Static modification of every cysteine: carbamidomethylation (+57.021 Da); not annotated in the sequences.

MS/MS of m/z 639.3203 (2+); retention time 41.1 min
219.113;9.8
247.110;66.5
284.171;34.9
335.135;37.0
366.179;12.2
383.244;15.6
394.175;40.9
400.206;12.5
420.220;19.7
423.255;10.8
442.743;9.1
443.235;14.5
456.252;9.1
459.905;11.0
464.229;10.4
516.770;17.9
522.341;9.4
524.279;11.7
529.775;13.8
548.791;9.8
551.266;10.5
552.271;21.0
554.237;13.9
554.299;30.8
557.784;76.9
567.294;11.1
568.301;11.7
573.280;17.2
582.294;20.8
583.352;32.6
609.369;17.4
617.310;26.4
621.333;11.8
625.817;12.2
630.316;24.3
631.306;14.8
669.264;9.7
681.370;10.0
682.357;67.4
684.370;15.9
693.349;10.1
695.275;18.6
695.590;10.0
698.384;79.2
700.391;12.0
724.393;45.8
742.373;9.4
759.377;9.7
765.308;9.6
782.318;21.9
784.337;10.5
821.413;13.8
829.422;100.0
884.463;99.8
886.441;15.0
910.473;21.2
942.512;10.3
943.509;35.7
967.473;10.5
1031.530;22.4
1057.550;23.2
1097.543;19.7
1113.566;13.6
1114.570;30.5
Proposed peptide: unassigned
Measured neutral mass: 1276.626 Da

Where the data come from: Material from Flavobacterium sp. F52 was analysed. Recorded for this sample: strain: DSM2064 (UW101); material: whole cells; medium: minimal A medium with xyloglucan. The proteins were cleaved with trypsin. The instrument was Orbitrap Fusion.